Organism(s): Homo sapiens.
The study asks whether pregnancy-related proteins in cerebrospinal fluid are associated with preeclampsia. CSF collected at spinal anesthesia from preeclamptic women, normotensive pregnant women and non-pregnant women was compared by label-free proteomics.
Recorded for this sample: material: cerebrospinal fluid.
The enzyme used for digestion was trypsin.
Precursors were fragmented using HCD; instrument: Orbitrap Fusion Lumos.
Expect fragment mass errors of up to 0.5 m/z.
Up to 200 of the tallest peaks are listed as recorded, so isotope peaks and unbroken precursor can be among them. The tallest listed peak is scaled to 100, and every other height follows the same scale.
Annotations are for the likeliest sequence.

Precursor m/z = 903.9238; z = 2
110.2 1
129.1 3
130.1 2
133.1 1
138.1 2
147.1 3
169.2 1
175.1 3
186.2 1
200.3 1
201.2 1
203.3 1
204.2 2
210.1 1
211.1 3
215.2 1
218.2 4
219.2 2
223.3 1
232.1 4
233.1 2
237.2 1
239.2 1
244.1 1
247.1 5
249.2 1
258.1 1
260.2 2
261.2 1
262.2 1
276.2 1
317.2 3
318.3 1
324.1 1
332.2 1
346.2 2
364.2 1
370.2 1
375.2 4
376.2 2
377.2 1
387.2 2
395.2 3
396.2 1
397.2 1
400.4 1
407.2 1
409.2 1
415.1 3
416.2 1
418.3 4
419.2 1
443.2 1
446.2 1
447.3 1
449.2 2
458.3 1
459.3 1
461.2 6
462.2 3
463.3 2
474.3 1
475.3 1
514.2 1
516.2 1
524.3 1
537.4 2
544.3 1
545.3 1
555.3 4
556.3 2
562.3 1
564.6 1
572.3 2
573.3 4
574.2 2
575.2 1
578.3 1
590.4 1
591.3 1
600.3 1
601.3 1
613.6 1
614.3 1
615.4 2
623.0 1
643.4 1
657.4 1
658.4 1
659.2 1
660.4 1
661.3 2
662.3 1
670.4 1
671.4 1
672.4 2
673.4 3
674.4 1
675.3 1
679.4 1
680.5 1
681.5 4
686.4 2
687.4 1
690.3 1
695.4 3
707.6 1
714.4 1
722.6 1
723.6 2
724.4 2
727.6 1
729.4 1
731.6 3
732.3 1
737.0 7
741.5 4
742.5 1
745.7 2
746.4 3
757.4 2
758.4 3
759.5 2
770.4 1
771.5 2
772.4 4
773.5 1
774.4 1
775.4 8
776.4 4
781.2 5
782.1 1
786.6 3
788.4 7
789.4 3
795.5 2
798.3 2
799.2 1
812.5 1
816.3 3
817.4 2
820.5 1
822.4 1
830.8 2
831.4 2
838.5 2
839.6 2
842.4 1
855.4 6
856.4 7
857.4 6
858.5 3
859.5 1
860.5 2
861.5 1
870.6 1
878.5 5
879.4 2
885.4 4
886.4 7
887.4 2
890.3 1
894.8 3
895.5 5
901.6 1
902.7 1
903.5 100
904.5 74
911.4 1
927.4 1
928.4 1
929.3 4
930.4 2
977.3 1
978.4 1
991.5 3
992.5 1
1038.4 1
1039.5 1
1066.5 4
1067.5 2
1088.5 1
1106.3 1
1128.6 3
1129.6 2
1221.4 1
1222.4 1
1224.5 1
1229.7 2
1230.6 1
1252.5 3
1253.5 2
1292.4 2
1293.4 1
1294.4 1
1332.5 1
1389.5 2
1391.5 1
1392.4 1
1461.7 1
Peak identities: 147.1: y1; 218.2: y2; 317.2: y3; 418.3: y4; 555.3: y5; 741.5: y6; 878.5: y7; 991.5: y8; 1128.6: y9; 1229.7: y10; 1461.7: y12; 731.6: y12^2; 781.2: y13^2; 247.1: b2; 346.2: b3; 449.2: b4; 578.3: b5; 816.3: b7; 929.3: b8; 1066.5: b9; 1252.5: b10; 1389.5: b11; 695.4: b11^2; 129.1: y1-H2O; 860.5: y7-H2O; 661.3: b6-H2O; 798.3: b7-H2O; 911.4: b8-H2O; 894.8: p-H2O^2; 419.2: y4+i; 556.3: y5+i; 662.3: b6-H2O+i; 742.5: y6+i; 799.2: b7-H2O+i; 817.4: b7+i; 879.4: y7+i; 930.4: b8+i; 992.5: y8+i; 1067.5: b9+i; 1129.6: y9+i; 1230.6: y10+i; 1253.5: b10+i
Best hit: MDVCETHLHWHTVAK
Posterior probability: 99%
Other candidates: n/a
Modified residues: none
Elemental formula: C79H119N23O22S2
Calculated monoisotopic mass: 1805.8341 Da
Intensity explained: 18%
Backbone bonds with an ion: 13 of 14
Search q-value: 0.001
Protein's organism: Homo sapiens
Order not fixed by the main ion series: M1-D2